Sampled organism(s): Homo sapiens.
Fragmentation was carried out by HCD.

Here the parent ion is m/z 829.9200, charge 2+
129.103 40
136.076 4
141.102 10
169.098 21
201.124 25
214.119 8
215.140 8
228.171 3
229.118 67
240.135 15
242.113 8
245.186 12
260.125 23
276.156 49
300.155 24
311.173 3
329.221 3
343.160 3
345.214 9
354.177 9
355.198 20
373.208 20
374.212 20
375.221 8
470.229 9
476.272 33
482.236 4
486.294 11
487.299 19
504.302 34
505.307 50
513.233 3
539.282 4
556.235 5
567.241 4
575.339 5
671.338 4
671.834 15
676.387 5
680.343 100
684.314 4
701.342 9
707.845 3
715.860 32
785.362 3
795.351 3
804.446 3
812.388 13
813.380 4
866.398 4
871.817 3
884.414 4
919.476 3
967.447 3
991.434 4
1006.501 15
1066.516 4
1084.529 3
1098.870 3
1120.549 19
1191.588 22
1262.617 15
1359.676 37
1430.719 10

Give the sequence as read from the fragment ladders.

The precursor m/z of 829.9200 at charge 2+ translates to a neutral mass of 1657.825 Da.

y ions read from the C-terminal end; the starting point is water plus a proton (19.018):
y2 276.156: +257.138 = possibly E + K, or R + T (order not shown)
y3 375.221: +99.065 = V
y4 476.272: +101.051 = T
y5 575.339: +99.067 = V
y6 676.387: +101.048 = T
y7 804.446: +128.059 = Q
y8 919.476: +115.030 = D
y9 1006.501: +87.025 = S
y10 1120.549: +114.048 = N
y11 1191.588: +71.039 = A
y12 1262.617: +71.029 = A
y13 1359.676: +97.059 = P
y14 1430.719: +71.043 = A
Remaining mass between the last y ion and MH+: 228.11 = possibly D + L/I, or E + V (order not shown)

b series (read from the N-terminus; start 1.007, a proton):
b2 229.118: +228.111 = possibly D + L/I, or E + V, or M + P (order not shown)
b3 300.155: +71.037 = A
b 539.282: +239.127 = a stretch of undetermined residues

What the steps support is <228.111>APAANSDQTVTV<257.138>; they leave the rest open.

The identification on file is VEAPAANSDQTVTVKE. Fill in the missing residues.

VE accounts for the 228.111 gap (calc. 228.111).
KE accounts for the 257.138 gap (calc. 257.138).
The peptide's calculated mass is 1657.816 Da.

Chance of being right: 0.99
Fragment annotation: 680.343 = y13++ | 229.118 = b2 | 276.156 = y2 | 1359.676 = y13 | 476.272 = y4 | 715.860 = y14++ | 201.124 = a2 | 300.155 = b3 | 1191.588 = y11 | 169.098 = int. AP | 1120.549 = y10 | 671.834 = y13-NH3++ | 240.135 = int. APA | 1006.501 = y9 | 1262.617 = y12 | 141.102 = int. AP-CO | 1430.719 = y14 | 354.177 = int. PAAN | 375.221 = y3 | 556.235 = int. PAANSD | 575.339 = y5 | 676.387 = y6 | 671.338 = y13-H2O++ | 539.282 = b6 | 311.173 = int. APAA | 329.221 = int. TVK | 804.446 = y7 | 919.476 = y8 | 228.171 = int. VK